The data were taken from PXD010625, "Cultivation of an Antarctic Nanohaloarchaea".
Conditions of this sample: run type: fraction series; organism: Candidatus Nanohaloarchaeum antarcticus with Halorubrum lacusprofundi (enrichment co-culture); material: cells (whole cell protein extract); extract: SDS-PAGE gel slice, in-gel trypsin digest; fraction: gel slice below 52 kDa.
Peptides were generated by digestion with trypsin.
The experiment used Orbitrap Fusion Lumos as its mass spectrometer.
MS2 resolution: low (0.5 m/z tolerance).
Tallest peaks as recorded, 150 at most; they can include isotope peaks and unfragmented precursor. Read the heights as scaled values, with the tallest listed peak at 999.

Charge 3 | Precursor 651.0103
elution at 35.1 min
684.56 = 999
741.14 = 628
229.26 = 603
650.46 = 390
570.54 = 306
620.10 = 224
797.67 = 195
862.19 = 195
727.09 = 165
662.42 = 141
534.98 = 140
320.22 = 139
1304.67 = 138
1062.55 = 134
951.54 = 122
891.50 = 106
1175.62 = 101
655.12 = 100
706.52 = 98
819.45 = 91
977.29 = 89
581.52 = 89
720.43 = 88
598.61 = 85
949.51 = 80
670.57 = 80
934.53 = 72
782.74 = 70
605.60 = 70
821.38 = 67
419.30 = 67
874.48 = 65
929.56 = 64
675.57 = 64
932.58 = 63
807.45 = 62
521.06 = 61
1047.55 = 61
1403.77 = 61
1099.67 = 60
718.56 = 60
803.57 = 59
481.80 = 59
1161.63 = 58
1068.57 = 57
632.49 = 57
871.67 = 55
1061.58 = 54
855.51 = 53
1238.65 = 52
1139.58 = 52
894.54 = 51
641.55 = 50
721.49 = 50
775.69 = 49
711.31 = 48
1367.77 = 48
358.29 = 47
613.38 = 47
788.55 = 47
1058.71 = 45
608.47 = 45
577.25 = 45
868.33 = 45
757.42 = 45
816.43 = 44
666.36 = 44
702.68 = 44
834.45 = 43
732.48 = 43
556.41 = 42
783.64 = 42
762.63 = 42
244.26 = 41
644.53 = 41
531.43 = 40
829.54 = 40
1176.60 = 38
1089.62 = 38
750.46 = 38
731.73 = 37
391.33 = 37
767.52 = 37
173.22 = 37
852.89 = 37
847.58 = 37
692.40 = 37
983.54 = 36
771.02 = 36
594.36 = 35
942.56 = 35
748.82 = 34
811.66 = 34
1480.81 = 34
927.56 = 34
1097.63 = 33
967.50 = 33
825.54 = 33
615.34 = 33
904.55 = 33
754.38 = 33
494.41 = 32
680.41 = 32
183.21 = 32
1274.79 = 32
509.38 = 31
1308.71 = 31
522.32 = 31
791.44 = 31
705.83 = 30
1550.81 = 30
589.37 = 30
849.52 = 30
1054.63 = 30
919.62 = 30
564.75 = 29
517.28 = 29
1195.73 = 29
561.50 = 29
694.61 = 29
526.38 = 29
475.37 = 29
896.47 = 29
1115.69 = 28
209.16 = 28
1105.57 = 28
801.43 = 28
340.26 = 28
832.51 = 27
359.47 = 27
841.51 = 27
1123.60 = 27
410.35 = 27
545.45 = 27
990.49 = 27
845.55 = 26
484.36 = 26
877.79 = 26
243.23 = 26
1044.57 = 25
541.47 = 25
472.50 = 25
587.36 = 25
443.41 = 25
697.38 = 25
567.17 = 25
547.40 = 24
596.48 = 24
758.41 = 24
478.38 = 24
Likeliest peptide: TAFVKDPDGHAVELIEPL 0.99
Modifications: none | Theoretical neutral mass: 1950.0098 Da | Precursor mass error: -0.4 ppm | Bond coverage: 13 of 17 | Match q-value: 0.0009 | Neutral mass: 1950.009 Da | Residues the ladder does not order: T1-A2, P7-D8, G9-H10, P17-L18
Ions assigned: 229.26 y2, 358.29 y3, 173.22 b2, 320.22 b3, 419.30 b4, 547.40 b5, 662.42 b6, 874.48 b8, 1068.57 b10, 534.98 b10^2, 1139.58 b11, 570.54 b11^2, 1238.65 b12, 620.10 b12^2, 1367.77 b13, 684.56 b13^2, 1480.81 b14, 741.14 b14^2, 797.67 b15^2, 862.19 b16^2